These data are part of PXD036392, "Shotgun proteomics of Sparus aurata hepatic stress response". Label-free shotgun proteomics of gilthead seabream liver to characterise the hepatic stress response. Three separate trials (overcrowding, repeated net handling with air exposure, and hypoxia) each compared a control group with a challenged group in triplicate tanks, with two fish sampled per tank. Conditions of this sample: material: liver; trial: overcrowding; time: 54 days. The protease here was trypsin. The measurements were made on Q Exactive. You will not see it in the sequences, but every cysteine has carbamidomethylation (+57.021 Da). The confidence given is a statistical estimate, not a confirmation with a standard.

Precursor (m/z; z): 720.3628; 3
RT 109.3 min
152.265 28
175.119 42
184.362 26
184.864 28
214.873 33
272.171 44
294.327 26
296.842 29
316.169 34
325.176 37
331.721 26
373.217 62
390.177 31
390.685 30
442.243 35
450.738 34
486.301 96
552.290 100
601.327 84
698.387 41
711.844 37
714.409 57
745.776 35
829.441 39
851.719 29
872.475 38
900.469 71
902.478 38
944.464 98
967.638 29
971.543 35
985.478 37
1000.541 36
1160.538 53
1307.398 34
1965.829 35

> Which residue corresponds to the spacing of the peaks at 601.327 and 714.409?
Observed 113.082, residue mass 113.084, matched to leucine or isoleucine (L/I).

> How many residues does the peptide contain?
The peptide has 19 residues.

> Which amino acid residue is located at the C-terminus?
That is arginine (R).

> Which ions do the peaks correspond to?
175.119 -> y1; 272.171 -> y2; 373.217 -> y3; 486.301 -> y4; 601.327 -> y5; 714.409 -> y6; 829.441 -> y7; 944.464 -> y8; 1160.538 -> y10; 552.290 -> b4; 325.176 -> b5++; 900.469 -> b8; 450.738 -> b8++; 316.169 -> b5-H2O++; 872.475 -> a8

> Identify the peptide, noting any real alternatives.
* FRFTPPPGVSEDDLDLTPR	0.99